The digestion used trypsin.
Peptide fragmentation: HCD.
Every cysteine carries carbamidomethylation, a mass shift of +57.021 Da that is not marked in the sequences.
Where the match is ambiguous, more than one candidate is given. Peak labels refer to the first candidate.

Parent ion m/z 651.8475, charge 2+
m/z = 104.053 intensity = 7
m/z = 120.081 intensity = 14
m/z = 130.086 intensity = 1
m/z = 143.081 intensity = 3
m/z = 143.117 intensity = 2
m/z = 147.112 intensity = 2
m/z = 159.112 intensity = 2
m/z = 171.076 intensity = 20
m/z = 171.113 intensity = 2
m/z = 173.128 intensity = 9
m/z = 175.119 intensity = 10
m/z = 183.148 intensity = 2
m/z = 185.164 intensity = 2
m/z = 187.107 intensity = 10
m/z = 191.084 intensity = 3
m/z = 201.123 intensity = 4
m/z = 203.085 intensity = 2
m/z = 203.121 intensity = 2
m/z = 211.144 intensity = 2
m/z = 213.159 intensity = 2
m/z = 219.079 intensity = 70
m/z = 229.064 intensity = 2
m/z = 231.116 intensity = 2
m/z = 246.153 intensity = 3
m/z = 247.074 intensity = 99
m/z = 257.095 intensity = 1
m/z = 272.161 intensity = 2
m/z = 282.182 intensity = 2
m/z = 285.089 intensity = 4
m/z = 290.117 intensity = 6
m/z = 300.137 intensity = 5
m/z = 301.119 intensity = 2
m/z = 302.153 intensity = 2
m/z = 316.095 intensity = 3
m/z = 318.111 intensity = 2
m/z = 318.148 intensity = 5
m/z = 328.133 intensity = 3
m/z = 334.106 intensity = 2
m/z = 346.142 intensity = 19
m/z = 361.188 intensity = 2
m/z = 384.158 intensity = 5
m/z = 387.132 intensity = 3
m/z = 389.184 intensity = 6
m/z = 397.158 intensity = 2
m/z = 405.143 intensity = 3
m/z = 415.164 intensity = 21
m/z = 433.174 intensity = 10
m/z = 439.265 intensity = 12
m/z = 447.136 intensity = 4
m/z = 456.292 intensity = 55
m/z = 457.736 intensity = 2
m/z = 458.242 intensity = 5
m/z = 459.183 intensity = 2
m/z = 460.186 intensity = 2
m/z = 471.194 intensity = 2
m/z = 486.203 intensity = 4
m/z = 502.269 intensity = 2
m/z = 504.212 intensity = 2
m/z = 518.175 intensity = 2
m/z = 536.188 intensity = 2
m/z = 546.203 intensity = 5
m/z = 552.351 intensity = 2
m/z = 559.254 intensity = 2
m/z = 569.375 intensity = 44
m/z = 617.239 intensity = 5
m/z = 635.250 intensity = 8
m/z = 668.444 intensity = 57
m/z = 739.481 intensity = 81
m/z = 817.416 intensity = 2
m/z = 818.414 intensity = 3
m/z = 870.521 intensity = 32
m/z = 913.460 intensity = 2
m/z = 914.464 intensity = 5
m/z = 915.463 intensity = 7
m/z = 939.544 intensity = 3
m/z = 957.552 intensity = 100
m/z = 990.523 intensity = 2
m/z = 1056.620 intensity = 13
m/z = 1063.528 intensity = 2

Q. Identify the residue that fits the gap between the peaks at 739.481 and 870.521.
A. gap=131.040; residue=methionine (M); residue mass=131.040

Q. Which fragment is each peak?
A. 175.12 [y1+ +R] | 246.15 [y2+ +A] | 456.29 [y4+ +PL] | 569.38 [y5+ +L] | 668.44 [y6+ +V] | 739.48 [y7+ +A] | 870.52 [y8+ +M] | 957.55 [y9+ +S] | 1056.62 [y10+ +V] | 247.07 [b2+ +DM] | 346.14 [b3+ +V] | 433.17 [b4+ +S] | 635.25 [b6+ +MA] | 439.27 [y4-NH3+] | 552.35 [y5-NH3+] | 939.54 [y9-H2O+] | 229.06 [b2-H2O+] | 328.13 [b3-H2O+] | 415.16 [b4-H2O+] | 546.20 [b5-H2O+] | 617.24 [b6-H2O+] | 219.08 [a2+] | 318.15 [a3+] | 143.12 [AV-CO internal] | 159.11 [VS-CO internal] | 171.11 [AV internal] | 183.15 [LP-CO internal] | 185.16 [VL-CO internal] | 187.11 [VS internal] | 203.09 [MA internal] | 203.12 [MV-CO internal] | 211.14 [LP internal] | 213.16 [VL internal] | 231.12 [MV internal] | 282.18 [PLA internal] | 290.12 [SMA internal] | 302.15 [MAV internal] | 389.18 [VSMA internal] | 104.05 [immonium M]

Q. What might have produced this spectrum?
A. DMVSMAVLPLAR
Certainty: 99%

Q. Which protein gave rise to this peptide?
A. Unconventional myosin-VIIb (MYO7B, Q6PIF6), residues 1625 to 1636.

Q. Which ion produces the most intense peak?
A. Peak at m/z 957.552, assigned y9+: the last 9 residues (SMAVLPLAR), charge 1+.

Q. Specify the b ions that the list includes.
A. b2, b3, b4 and b6.